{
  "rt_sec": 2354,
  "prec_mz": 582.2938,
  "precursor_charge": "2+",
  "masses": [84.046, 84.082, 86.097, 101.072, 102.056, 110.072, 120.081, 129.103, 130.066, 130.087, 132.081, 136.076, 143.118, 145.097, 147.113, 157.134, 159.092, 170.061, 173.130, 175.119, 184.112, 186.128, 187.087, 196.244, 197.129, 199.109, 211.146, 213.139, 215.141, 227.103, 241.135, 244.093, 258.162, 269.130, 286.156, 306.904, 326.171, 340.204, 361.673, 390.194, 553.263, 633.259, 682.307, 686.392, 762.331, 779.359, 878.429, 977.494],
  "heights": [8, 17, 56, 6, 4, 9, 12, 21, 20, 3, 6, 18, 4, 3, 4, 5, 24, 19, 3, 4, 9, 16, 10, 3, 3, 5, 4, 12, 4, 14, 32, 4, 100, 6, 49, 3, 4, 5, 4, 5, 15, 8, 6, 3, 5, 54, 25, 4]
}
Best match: WVVPEYNEK
Chance of being right: 99%
Formula: C55H78N12O16 | Share of listed intensity explained: 60% | Protein's organism: Dictyostelium discoideum | Measured neutral mass: 1162.573 Da | Residues the ladder does not order: N7-E8
Identified fragments:
84.046 → imm E-18
84.082 → imm K-17
102.056 → imm E
129.103 → y1-18
130.087 → y1-17
136.076 → imm Y
147.113 → y1
159.092 → imm W
197.129 → internal-VP
199.109 → internal-PE-28
227.103 → internal-PE
244.093 → internal-NE
258.162 → a2
286.156 → b2
326.171 → internal-VPE
390.194 → y3
553.263 → y4
682.307 → y5
762.331 → y6-17
779.359 → y6
878.429 → y7
977.494 → y8

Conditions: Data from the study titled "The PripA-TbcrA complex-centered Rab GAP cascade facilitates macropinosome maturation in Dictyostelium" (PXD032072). Species sampled: Dictyostelium discoideum. The proteins underwent trypsin digestion. The mass spectrometer used was Q Exactive, with HCD as the fragmentation method.